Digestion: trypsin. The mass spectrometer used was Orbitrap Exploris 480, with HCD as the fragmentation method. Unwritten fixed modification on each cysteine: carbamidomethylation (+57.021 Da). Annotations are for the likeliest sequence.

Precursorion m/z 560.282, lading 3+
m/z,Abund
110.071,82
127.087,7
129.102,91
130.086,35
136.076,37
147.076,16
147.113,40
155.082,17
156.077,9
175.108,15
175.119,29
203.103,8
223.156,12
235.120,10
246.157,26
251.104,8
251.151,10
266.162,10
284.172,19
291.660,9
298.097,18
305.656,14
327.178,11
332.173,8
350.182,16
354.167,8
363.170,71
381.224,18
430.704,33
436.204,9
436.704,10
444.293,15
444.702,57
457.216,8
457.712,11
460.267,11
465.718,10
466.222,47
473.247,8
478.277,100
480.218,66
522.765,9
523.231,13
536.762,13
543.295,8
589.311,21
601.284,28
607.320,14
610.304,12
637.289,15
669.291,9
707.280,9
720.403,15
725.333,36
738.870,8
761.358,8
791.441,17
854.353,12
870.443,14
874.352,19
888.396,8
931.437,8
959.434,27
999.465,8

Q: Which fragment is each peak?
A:
147.113	y1
284.172	y2
381.224	y3
478.277	y4
607.320	y5
720.403	y6
791.441	y7
738.870	y12^2
203.103	b2
473.247	b4
610.304	b5
305.656	b5^2
725.333	b6
363.170	b6^2
888.396	b7
444.702	b7^2
959.434	b8
480.218	b8^2
536.762	b9^2
601.284	b10^2
129.102	y1-H2O
130.086	y1-NH3
266.162	y2-H2O
460.267	y4-H2O
589.311	y5-H2O
354.167	b6-H2O^2
175.108	a2
931.437	a8
235.120	int. PH
332.173	int. PPH
110.071	imm H
136.076	imm Y

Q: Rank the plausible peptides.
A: TTNRHDYAIEPPHK
Estimated confidence: almost certain, 99%

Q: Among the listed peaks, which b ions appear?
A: b2, b4, b5, b6, b7, b8, b9 and b10.

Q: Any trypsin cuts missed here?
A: Count: 1. Location: after R4.

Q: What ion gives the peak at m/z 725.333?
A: That peak, m/z 725.333, is b6: the first 6 residues (TTNRHD), charge 1+.